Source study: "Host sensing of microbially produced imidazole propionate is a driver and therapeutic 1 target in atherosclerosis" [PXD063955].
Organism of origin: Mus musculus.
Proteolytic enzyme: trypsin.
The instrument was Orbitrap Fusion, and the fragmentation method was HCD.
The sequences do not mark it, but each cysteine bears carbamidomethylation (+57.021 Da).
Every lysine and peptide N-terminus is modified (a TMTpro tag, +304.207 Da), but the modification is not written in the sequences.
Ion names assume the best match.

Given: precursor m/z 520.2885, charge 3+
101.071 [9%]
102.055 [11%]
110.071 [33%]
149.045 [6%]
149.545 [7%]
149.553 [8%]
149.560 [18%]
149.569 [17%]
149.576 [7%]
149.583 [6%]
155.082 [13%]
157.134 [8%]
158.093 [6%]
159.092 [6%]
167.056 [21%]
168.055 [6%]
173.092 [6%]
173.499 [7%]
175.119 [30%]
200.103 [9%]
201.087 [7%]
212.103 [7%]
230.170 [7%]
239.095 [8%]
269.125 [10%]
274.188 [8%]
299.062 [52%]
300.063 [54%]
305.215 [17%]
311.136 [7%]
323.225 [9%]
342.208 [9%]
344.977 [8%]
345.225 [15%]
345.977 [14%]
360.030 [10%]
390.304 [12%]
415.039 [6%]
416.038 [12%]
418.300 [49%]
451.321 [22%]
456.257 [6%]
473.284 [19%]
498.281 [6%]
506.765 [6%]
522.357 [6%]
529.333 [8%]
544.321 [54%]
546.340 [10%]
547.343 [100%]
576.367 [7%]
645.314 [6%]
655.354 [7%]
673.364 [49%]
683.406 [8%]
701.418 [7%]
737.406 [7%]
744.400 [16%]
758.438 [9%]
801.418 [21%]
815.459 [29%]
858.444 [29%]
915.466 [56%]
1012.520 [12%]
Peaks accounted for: 175.119 (y1 +R), 274.188 (y2 +V), 345.225 (y3 +A), 473.284 (y4 +Q), 544.321 (y5 +A), 673.364 (y6 +E), 744.400 (y7 +A), 801.418 (y8 +G), 858.444 (y9 +G), 915.466 (y10 +G), 1012.520 (y11 +P), 506.765 (y11(2+)), 418.300 (b1 +L), 547.343 (b2 +E), 701.418 (b4 +PG), 758.438 (b5 +G), 815.459 (b6 +G), 158.093 (y1-NH3), 456.257 (y4-NH3), 655.354 (y6-H2O), 529.333 (b2-H2O), 683.406 (b4-H2O), 390.304 (a1), 155.082 (internal PG), 173.092 (internal AE-CO), 200.103 (internal AQ), 201.087 (internal AE), 212.103 (internal PGG), 269.125 (internal PGGG), 101.071 (Q immonium), 102.055 (E immonium), 305.215 (cleaved tag)
Potential peptides:
1) LEPGGGAEAQAVR: secure
Modifications: only the fixed ones | Calculated monoisotopic mass: 1557.8436 Da | Share of listed intensity explained: 61% | Bonds covered: 12 of 12 | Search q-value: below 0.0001 | Protein's organism: Mus musculus | Measured neutral mass: 1557.844 Da | Residues the ladder does not order: none